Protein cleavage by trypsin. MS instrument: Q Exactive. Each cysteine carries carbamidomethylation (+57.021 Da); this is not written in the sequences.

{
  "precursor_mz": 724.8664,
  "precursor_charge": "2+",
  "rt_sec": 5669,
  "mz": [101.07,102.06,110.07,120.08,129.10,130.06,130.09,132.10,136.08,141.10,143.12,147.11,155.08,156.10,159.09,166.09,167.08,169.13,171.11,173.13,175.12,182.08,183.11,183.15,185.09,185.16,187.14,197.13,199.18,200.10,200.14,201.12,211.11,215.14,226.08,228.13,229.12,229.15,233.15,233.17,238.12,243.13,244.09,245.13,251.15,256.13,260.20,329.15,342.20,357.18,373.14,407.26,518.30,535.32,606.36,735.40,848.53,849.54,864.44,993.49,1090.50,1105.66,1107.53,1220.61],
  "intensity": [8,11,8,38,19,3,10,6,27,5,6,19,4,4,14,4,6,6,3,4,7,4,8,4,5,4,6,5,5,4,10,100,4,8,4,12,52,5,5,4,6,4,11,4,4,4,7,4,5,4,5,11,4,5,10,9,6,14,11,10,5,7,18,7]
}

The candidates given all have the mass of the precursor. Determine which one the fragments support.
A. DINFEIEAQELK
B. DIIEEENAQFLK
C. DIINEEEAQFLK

DIINEEEAQFLK, option C.

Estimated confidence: near certain, 99%
Fragment assignments: 147.11 y1, 260.20 y2, 407.26 y3, 535.32 y4, 606.36 y5, 735.40 y6, 864.44 y7, 993.49 y8, 1107.53 y9, 1220.61 y10, 229.12 b2, 342.20 b3, 129.10 y1-H2O, 130.09 y1-NH3, 518.30 y4-NH3, 1090.50 y9-NH3, 211.11 b2-H2O, 201.12 a2, 200.10 internal AQ, 200.14 internal IN-CO, 226.08 internal NE-H2O, 228.13 internal IN, 244.09 internal NE, 329.15 internal EAQ, 357.18 internal INE, 373.14 internal NEE, 101.07 immonium Q, 102.06 immonium E, 120.08 immonium F